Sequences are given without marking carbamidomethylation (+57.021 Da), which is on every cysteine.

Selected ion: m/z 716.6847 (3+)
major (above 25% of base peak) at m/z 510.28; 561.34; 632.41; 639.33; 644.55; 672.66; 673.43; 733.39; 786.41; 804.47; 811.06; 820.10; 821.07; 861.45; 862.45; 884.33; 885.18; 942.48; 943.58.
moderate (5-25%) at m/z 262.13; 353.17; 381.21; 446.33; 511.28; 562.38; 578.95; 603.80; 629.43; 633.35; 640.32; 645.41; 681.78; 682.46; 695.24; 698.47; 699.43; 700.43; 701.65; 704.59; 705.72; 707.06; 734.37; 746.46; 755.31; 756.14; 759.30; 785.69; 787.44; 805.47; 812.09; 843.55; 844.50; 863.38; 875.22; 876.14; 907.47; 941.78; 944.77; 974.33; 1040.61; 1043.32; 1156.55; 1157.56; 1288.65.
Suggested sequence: (-17.03)-QGVLEEFGVTMIGATADAIDK - 99%
PTMs: cyclisation to pyroglutamate on the N-terminus
Error: -6.2 ppm
Observed mass: 2147.032 Da
Order not shown by the fragments: Q1-L4, G8-V9, T10-I12, A18-I19, D20-K21
What each peak is: {"262.13": "y2", "446.33": "y4", "561.34": "y5", "632.41": "y6", "733.39": "y7", "804.47": "y8", "861.45": "y9", "603.80": "y12++", "681.78": "y14++", "755.31": "y15++", "820.10": "y16++", "884.33": "y17++", "381.21": "b4", "510.28": "b5", "639.33": "b6", "786.41": "b7", "942.48": "b9", "644.55": "b12++", "672.66": "b13++", "1288.65": "y13-NH3", "811.06": "y16-H2O++", "1156.55": "b11-H2O", "578.95": "b11-H2O++", "511.28": "b5 isotope", "562.38": "y5 isotope", "633.35": "y6 isotope", "640.32": "b6 isotope", "734.37": "y7 isotope", "805.47": "y8 isotope", "862.45": "y9 isotope", "1157.56": "b11-H2O isotope"}

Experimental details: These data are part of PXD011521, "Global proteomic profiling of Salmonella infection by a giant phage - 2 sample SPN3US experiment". Digestion: trypsin. Note that the instrument was LTQ Orbitrap Velos. Fragment tolerance: 0.5 m/z.